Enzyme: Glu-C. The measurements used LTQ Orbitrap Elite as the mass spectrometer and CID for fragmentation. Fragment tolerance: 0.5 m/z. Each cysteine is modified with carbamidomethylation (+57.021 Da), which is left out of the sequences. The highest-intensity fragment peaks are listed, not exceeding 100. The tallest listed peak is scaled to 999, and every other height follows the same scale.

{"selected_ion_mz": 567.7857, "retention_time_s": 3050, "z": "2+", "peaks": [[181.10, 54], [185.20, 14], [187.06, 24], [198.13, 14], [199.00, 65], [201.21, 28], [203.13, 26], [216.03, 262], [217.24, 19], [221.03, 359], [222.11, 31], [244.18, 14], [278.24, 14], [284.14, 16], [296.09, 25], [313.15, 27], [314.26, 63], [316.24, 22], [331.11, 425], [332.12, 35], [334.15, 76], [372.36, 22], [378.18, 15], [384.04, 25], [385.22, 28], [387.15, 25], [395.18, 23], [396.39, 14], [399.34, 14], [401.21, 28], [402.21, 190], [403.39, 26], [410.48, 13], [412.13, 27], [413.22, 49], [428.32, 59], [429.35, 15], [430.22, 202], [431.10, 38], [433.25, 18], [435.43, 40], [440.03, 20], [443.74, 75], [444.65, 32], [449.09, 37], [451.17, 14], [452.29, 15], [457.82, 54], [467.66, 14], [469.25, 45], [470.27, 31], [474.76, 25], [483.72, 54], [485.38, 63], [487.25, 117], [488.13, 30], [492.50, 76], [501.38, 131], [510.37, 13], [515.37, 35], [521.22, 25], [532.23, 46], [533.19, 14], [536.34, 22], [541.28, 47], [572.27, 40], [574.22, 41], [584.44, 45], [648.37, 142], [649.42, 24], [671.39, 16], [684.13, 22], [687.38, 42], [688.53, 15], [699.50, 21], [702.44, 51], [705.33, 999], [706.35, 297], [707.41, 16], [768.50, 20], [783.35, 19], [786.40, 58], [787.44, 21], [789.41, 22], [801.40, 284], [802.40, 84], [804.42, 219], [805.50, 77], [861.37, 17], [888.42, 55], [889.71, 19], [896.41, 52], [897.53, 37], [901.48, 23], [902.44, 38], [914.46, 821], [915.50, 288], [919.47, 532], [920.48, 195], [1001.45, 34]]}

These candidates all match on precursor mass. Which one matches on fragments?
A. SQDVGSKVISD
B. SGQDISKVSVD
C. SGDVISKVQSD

Choice A (SQDVGSKVISD). b and y ion matches: 19 for A, 3 for B and 8 for C.

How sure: 0.99
Annotated peaks: [(221.03, "y2"), (334.15, "y3"), (433.25, "y4"), (648.37, "y6"), (705.33, "y7"), (804.42, "y8"), (919.47, "y9"), (216.03, "b2"), (331.11, "b3"), (430.22, "b4"), (487.25, "b5"), (574.22, "b6"), (702.44, "b7"), (801.40, "b8"), (914.46, "b9"), (1001.45, "b10"), (501.38, "b10(2+)"), (203.13, "y2-18"), (687.38, "y7-18"), (786.40, "y8-18"), (901.48, "y9-18"), (902.44, "y9-17"), (199.00, "b2-17"), (313.15, "b3-18"), (412.13, "b4-18"), (413.22, "b4-17"), (469.25, "b5-18"), (896.41, "b9-18"), (402.21, "a4"), (431.10, "b4 M+1"), (488.13, "b5 M+1"), (649.42, "y6 M+1"), (688.53, "y7-18 M+1"), (706.35, "y7 M+1"), (802.40, "b8 M+1"), (805.50, "y8 M+1"), (915.50, "b9 M+1"), (920.48, "y9 M+1")]